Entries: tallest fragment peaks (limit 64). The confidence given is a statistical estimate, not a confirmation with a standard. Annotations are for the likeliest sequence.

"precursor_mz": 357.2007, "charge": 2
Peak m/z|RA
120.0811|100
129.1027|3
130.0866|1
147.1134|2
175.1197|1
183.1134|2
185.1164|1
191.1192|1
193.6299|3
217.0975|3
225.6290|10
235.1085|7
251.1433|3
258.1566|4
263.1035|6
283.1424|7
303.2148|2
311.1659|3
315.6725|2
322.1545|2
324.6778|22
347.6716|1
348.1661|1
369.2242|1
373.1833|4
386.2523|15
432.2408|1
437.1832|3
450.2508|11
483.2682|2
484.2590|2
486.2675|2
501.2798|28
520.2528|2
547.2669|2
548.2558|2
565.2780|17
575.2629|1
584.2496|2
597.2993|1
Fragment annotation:
| m/z | ion |
|---|---|
| 147.1134 | y1 +K |
| 486.2675 | y5 |
| 129.1027 | y1-H2O |
| 130.0866 | y1-NH3 |
| 597.2993 | y6-NH3 |
Proposed peptide: VQGPQGK (prob. 90%)
Precursor error: +0.1 ppm | Matched intensity: 4% | Cleavages seen: 2 of 6 | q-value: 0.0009 | Species: Dicentrarchus labrax | Stretches of unproven order: V1-Q2, G3-G6

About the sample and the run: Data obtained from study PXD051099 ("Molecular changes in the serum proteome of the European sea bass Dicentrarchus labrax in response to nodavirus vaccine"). Species: Dicentrarchus labrax. Recorded for this sample: material: blood serum. The proteins underwent trypsin digestion. Acquisition was done on Orbitrap Exploris 480.